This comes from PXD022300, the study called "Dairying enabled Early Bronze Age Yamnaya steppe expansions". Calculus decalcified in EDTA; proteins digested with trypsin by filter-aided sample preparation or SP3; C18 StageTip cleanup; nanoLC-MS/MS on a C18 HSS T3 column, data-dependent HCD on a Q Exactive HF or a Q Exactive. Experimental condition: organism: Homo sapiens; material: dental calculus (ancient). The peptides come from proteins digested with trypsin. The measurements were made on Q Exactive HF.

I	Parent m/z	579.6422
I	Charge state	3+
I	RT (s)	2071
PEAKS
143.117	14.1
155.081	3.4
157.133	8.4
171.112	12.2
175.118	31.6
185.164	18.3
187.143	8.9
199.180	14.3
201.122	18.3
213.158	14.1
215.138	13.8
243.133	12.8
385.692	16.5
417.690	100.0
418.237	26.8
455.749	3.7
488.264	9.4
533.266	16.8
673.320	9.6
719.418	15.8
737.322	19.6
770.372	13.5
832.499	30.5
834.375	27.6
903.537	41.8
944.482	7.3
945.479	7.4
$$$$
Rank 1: VAIIHAGGLAPGM[Oxidation]N[Deamidated]TAAR
Conf.: moderate
Alternative assignments: VAIIHAGGLAP[Oxidation]GMN[Deamidated]TAAR [very weak]
Interpreted peaks (best match):
a2 143.117
int. PG 155.081
b2 171.112
y1 175.118
y8-CH4SO^2 385.692
y8^2 417.690
y4 418.237
y5 533.266
y7-CH4SO 673.320
b8 719.418
y7 737.322
y8-CH4SO 770.372
b9 832.499
y8 834.375
b10 903.537